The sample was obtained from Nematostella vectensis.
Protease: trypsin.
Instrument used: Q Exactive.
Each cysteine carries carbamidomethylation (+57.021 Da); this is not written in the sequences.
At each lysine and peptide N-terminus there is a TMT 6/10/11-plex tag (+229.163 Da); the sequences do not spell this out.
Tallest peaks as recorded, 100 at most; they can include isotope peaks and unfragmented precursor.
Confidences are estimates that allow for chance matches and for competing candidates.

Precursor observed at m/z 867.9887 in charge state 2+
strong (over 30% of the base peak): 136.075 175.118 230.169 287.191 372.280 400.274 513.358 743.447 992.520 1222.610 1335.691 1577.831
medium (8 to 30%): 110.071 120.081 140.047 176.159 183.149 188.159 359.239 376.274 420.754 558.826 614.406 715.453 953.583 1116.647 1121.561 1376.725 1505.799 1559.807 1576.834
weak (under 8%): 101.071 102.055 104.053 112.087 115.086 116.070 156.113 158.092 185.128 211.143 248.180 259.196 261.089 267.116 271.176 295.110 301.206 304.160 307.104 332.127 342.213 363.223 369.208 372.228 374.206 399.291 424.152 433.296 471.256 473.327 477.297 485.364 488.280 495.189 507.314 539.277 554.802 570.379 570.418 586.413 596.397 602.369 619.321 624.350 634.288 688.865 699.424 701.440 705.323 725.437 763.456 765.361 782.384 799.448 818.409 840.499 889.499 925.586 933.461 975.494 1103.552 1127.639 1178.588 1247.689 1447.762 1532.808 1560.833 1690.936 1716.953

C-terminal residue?
R, arginine.

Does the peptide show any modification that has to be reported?
None.

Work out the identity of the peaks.
175.118 -> y1 +R | 359.239 -> y3 +AI | 488.280 -> y4 +E | 619.321 -> y5 +M | 782.384 -> y6 +Y | 992.520 -> y8 +PI | 1121.561 -> y9 +E | 1222.610 -> y10 +T | 1335.691 -> y11 +I | 287.191 -> b1 +G | 400.274 -> b2 +I | 513.358 -> b3 +I | 614.406 -> b4 +T | 743.447 -> b5 +E | 840.499 -> b6 +P | 953.583 -> b7 +I | 1116.647 -> b8 +Y | 1247.689 -> b9 +M | 1376.725 -> b10 +E | 1447.762 -> b11 +A | 158.092 -> y1-NH3 | 271.176 -> y2-NH3 | 342.213 -> y3-NH3 | 471.256 -> y4-NH3 | 765.361 -> y6-NH3 | 975.494 -> y8-NH3 | 1103.552 -> y9-H2O | 596.397 -> b4-H2O | 725.437 -> b5-H2O | 259.196 -> a1 | 372.280 -> a2 | 485.364 -> a3 | 586.413 -> a4 | 715.453 -> a5 | 925.586 -> a7 | 183.149 -> int. PI-CO | 185.128 -> int. AI | 211.143 -> int. PI | 261.089 -> int. ME | 267.116 -> int. YM-CO | 295.110 -> int. YM | 332.127 -> int. MEA | 374.206 -> int. PIY | 424.152 -> int. YME | 495.189 -> int. YMEA | 634.288 -> int. PIYME | 705.323 -> int. PIYMEA | 102.055 -> immonium E | 104.053 -> immonium M | 112.087 -> immonium R-NH3 | 136.075 -> immonium Y | 230.169 -> intact tag

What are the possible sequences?
GIITEPIYMEAIR (99%)